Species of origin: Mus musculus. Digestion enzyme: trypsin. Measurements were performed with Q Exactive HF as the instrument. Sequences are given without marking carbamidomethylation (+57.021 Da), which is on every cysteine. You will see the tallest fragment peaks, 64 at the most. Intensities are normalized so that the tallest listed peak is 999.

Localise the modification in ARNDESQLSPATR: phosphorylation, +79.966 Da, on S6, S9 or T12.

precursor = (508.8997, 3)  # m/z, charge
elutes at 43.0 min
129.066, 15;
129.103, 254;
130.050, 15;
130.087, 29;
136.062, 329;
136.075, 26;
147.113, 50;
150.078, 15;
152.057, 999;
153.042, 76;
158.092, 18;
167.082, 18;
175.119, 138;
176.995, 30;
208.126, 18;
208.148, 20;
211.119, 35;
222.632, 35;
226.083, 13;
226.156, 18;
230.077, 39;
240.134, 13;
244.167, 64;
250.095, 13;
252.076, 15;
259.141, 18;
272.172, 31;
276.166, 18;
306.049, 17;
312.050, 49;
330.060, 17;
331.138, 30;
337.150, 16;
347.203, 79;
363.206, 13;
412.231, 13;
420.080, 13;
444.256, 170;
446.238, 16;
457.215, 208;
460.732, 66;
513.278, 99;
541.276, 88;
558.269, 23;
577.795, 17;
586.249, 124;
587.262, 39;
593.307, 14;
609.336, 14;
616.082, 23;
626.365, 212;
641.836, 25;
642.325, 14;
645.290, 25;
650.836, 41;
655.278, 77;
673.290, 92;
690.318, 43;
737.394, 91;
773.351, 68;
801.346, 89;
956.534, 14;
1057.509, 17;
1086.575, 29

Site: S9. Peptide: ARNDESQLS[+79.9663]PATR. ion(s): b6(2+) at 337.150, b6 at 673.290 and b7 at 801.346 | fits: S9 | does not fit: S6. The assignment to S9 agrees with y4(2+) at 222.632, y3 at 347.203 and y4 at 444.256, while the assignment to T12 does not.

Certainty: almost certain, 99%
Annotated peaks:
y6-98: 626.365
b4: 457.215
y4: 444.256
y1: 175.119
y5-98: 513.278
b6: 673.290
b7: 801.346
y3: 347.203
b6-18: 655.278
a7: 773.351
y4(2+): 222.632
b2-17: 211.119
a6: 645.290
y1-17: 158.092
y2: 276.166
y2-17: 259.141
b6(2+): 337.150